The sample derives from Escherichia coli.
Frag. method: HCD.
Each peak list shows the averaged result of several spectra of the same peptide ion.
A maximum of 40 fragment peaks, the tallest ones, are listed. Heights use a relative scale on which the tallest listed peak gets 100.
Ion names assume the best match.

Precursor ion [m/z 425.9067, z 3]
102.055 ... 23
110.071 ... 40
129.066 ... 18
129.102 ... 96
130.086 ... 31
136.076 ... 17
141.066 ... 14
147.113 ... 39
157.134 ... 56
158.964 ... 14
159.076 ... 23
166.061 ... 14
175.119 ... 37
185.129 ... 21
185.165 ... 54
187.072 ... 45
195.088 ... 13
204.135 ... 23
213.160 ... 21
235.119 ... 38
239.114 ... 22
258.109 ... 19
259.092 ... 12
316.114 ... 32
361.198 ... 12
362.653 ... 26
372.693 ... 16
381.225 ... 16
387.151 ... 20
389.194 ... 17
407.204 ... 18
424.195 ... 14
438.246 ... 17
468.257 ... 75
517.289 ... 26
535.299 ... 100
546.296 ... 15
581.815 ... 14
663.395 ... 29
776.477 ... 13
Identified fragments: 535.299 (y5); 129.102 (y1-H2O); 157.134 (a2); 110.071 (imm. H); 147.113 (y1); 316.114 (int GEE); 130.086 (y1-NH3); 663.395 (y6); 102.055 (imm. E); 185.129 (b2); 387.151 (int AGEE); 258.109 (int AGE); 438.246 (y4); 389.194 (int PGPH); 381.225 (y3); 546.296 (y10++); 581.815 (y11++); 776.477 (y7)
Candidate: LAGEEIKPGPHK
Assignment confidence: near certain
Molecular formula: C57H94N16O17
Calculated mass: 1274.6983 Da
Matched intensity: 52%
Cleavages seen: 8 of 11
Source protein: Cysteine synthase A (cysK, P0ABK5)
Protein positions: 215-226
Species: Escherichia coli
Order not shown by the fragments: G3-E5, P10-H11